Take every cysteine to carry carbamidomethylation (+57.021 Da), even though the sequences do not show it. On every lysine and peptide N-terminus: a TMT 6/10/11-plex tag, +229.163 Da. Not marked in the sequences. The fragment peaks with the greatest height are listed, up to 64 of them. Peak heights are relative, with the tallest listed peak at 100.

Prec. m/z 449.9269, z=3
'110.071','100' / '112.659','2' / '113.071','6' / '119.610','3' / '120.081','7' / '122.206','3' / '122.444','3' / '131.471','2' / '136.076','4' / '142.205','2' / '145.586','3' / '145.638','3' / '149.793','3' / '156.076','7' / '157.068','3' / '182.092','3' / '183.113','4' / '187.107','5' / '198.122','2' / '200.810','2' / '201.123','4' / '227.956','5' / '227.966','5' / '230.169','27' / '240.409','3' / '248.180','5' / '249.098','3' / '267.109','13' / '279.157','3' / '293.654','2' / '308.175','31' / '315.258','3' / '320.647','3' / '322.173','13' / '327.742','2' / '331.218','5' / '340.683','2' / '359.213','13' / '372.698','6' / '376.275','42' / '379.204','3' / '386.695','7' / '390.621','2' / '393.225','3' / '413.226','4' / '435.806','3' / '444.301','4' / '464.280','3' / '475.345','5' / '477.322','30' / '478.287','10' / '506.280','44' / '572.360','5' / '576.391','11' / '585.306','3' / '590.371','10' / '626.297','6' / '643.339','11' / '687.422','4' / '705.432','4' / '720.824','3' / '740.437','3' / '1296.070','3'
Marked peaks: imm. H = 110.07, imm. F = 120.08, int(VT-H2O) = 183.11, int(VT) = 201.12, tag ion = 230.17, int(HE-H2O) = 249.10, int(HE) = 267.11, b3 2+ = 322.17, a1 = 331.22, b1 = 359.21, y1 = 376.28, b4 2+ = 386.70, y2 = 477.32, a2 = 478.29, b2 = 506.28, y3 = 576.39, b3 = 643.34, y4-H2O = 687.42, y4 = 705.43
Assignment: EFHEVTK
Certainty: high
Modified residues: only the fixed ones
Calculated mass: 1346.7600 Da
Mass error: -0.8 ppm
Share of listed intensity explained: 65%
Bond coverage: 6 of 6
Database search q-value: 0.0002

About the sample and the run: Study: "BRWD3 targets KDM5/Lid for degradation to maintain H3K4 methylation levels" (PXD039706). The sample was taken from Drosophila melanogaster. Recorded for this sample: material: embryos; time: 18-24 h after egg laying; extract: anti-HA immunoprecipitation; mixed conditions: BRWD3-HA IP and Oregon-R control IP, 3 replicates each. For digestion, trypsin was used. The fragmentation method was HCD, and the measurements were made on Orbitrap Fusion.